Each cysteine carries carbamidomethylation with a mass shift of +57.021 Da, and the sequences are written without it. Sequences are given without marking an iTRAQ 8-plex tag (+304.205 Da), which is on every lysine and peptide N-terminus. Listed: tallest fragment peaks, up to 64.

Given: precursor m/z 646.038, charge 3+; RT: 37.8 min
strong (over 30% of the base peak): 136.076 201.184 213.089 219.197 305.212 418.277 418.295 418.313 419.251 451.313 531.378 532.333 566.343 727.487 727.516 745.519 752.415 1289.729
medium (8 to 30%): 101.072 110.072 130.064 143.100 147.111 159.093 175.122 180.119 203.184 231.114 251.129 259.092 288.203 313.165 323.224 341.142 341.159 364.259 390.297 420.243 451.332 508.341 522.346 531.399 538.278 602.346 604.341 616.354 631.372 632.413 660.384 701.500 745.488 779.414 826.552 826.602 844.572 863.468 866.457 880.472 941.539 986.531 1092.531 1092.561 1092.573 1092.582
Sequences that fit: {"LILTVPDQWDK": "99%"}
Modified residues: only the fixed ones
Elemental formula: C76[13C]14H146N20[15N]2O24
Cleavages seen: 8 of 10
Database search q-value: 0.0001
Observed mass: 1935.092 Da
Stretches of unproven order: L3-T4, P6-D7
Interpreted peaks:
101.07 → imm(Q)
159.09 → imm(W)
305.21 → whole tag
341.14 → int. PDQ
390.30 → a1
418.30 → b1
451.31 → y1
531.38 → b2
538.28 → y6-NH3(2+)
566.34 → y2
727.52 → b4-H2O
745.52 → b4
752.42 → y3
844.57 → b5
863.47 → y4-NH3
880.47 → y4
1092.56 → y6

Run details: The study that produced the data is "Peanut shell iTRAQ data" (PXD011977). The sample material stems from Arachis hypogaea. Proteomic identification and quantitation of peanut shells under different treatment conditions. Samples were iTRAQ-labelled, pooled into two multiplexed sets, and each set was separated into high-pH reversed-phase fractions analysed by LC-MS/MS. Recorded for this sample: run type: fraction series; material: shell; extract: high-pH reversed-phase peptide fraction; itraq channels: mixed treatment conditions. enzyme=trypsin. Spectra were acquired on TripleTOF 5600.